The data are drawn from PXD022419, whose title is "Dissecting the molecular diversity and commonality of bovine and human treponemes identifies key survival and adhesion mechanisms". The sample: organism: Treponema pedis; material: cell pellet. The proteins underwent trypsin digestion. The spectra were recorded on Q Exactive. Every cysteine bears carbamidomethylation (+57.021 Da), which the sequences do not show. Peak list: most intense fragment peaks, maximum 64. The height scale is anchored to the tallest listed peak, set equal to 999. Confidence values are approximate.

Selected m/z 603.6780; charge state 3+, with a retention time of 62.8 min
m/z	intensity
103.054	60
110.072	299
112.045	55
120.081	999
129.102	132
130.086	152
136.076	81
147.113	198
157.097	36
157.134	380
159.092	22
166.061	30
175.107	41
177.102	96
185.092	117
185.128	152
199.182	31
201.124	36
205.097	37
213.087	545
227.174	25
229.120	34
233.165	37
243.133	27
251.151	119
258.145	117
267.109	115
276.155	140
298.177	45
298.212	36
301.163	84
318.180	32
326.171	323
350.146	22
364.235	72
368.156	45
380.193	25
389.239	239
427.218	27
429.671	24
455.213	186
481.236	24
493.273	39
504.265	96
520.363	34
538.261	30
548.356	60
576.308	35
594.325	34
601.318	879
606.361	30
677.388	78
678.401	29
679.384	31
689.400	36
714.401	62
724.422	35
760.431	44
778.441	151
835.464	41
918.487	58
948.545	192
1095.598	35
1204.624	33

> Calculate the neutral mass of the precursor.
Computed: 1808.012 Da. Method: (m/z − 1.00728) × 3.

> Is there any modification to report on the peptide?
Modifications to report: none.

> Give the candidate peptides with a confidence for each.
ALILHETLGFLPDIEK
Certainty: 99%
Not ruled out: none in contention

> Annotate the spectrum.
120.081 is immonium F; 601.318 is y5; 213.087 is int PD; 157.134 is a2; 326.171 is int LPD; 110.072 is immonium H; 389.239 is y3; 147.113 is y1; 948.545 is b9; 455.213 is int PDIE; 130.086 is y1-NH3; 185.128 is b2; 778.441 is b7; 276.155 is y2; 129.102 is y1-H2O; 251.151 is int LH; 185.092 is int PD-CO; 258.145 is y2-H2O; 267.109 is int HE; 504.265 is y4; 177.102 is int GF-CO; 301.163 is y5^2; 677.388 is b6; 364.235 is int ILH; 714.401 is y6; 548.356 is b5; 918.487 is y8; 368.156 is int HET; 760.431 is b7-H2O; 493.273 is int ILHE; 205.097 is int GF; 298.212 is b3; 1095.598 is b10; 520.363 is a5; 318.180 is int LGF; 199.182 is int LI-CO; 243.133 is int IE; 380.193 is int LHE; 227.174 is int LI; 481.236 is int LHET; 350.146 is int HET-H2O

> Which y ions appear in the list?
y1, y2, y3, y4, y5, y6 and y8.

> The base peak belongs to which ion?
m/z 120.081 is due to immonium F, that is, the immonium ion of phenylalanine.

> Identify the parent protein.
Aminotransferase (TPE_2048, S5ZPH2, Treponema pedis), residues 122 to 137.